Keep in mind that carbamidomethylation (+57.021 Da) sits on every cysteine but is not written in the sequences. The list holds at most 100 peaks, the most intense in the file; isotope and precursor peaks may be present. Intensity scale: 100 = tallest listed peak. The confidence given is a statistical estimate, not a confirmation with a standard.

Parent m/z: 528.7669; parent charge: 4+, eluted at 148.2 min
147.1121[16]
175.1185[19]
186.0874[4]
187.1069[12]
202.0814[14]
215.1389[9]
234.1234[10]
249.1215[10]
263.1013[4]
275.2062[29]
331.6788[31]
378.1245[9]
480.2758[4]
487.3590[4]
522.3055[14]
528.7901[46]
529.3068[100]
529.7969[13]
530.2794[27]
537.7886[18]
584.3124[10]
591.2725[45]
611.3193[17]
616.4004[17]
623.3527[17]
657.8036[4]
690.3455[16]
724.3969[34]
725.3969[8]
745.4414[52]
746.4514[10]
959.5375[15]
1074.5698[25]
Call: FEKGEVSNFDDVEELVKK
P(correct): 0.99
Next best: none in contention
Mods: none; Formula: C94H146N22O33; Theoretical neutral mass: 2111.0423 Da; Precursor error: -1.8 ppm; Bonds covered: 10 of 17; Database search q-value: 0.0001; Precursor neutral mass: 2111.038 Da; Order not fixed by the main ion series: F1-E5, S7-N8, D11-V12, L15-V16
Ions assigned:
ion	m/z
y1	147.1121
VS internal	187.1069
SN internal	202.0814
a2	249.1215
FD internal	263.1013
y2	275.2062
y8^2+	480.2758
y4	487.3590
y9^2+	537.7886
b5	591.2725
y10^2+	611.3193
y5	616.4004
b6	690.3455
y6	745.4414
y6 isotope	746.4514
y8	959.5375
y9	1074.5698

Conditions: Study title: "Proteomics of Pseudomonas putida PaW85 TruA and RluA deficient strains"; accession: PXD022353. The sample was sourced from Pseudomonas putida KT2440. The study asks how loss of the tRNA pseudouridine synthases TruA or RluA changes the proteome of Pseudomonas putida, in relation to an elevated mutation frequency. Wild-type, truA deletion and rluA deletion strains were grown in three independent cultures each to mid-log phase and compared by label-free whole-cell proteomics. Conditions of this sample: strain: PaW85 (KT2440 isogenic); material: whole cells; genotype: truA deletion; medium: M9 glucose + casamino acids; time: mid-log phase. The protease here was trypsin. The instrument used was LTQ Orbitrap XL.